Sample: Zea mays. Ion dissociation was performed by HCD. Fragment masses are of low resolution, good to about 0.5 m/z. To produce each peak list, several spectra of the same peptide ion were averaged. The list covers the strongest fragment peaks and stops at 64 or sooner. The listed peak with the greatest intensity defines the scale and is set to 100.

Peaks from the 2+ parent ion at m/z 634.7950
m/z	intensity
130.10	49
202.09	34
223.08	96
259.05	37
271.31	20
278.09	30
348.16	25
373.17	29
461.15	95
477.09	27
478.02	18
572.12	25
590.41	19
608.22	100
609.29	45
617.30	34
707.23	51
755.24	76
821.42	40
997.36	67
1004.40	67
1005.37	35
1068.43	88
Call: AEALEM(ox)FAENK
Match confidence: 99%
Runners-up: -
Modified residues: oxidation on M6
Calculated mass: 1267.5755 Da
Bond coverage: 5 of 10
Residues whose order the peaks leave open: A1-E2, L4-E5, A8-K11
Peak identities: 608.22 (y5); 461.15 (y4); 1068.43 (y9); 755.24 (y6); 997.36 (y8); 609.29 (y5 isotope); 373.17 (y3-NH3); 590.41 (y10-H2O²⁺)